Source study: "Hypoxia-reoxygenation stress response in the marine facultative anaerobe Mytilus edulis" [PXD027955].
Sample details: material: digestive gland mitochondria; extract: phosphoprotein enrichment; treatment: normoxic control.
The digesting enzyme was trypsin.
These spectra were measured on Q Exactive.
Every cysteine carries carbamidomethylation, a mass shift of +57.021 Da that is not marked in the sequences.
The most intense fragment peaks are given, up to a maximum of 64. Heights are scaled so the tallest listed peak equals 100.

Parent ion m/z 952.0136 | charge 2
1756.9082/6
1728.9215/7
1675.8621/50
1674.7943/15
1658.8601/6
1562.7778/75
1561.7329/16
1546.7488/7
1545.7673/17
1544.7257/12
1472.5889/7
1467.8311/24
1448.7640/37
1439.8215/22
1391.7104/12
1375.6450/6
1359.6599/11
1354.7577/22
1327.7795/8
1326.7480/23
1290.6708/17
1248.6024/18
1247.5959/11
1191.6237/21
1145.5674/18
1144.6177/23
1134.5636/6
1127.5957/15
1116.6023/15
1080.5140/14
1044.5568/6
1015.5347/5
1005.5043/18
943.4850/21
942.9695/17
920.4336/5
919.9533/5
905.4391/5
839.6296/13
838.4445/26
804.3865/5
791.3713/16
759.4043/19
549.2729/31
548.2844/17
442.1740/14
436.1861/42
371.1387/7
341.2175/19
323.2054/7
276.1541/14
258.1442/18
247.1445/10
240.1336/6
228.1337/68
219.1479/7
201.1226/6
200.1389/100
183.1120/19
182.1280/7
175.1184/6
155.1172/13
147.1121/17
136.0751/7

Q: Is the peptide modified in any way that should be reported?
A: No.

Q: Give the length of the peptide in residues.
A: 16 residues.

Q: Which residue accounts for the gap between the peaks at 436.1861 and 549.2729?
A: That is a gap of 113.0868, so it matches leucine or isoleucine (L/I) (residue mass 113.0841).

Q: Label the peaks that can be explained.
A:
| m/z | ion |
|---|---|
| 147.1121 | y1+ |
| 276.1541 | y2+ |
| 436.1861 | y3+ |
| 549.2729 | y4+ |
| 759.4043 | y6+ |
| 1044.5568 | y8+ |
| 1191.6237 | y9+ |
| 1290.6708 | y10+ |
| 1391.7104 | y11+ |
| 1448.7640 | y12+ |
| 1562.7778 | y13+ |
| 1675.8621 | y14+ |
| 838.4445 | y14++ |
| 228.1337 | b2+ |
| 341.2175 | b3+ |
| 1144.6177 | b10+ |
| 1354.7577 | b12+ |
| 1467.8311 | b13+ |
| 1756.9082 | b15+ |
| 258.1442 | y2-H2O+ |
| 1545.7673 | y13-NH3+ |
| 1658.8601 | y14-NH3+ |
| 323.2054 | b3-H2O+ |
| 1127.5957 | b10-NH3+ |
| 200.1389 | a2+ |
| 1326.7480 | a12+ |
| 943.4850 | precursor-NH3++ |
| 183.1120 | internal TV-H2O |
| 201.1226 | internal TV |
| 219.1479 | internal VF-CO |
| 247.1445 | internal VF |

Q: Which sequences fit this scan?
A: NILNGTVFREPILCEK (0.99)
Probable second peptide in the scan: QVIGEQNQTIQDLMER, charge 2, m/z 951.48; its peaks: y1+ 175.1184, y4+ 548.2844, y6+ 791.3713, y8+ 1005.5043, y10+ 1247.5959, y13+ 1561.7329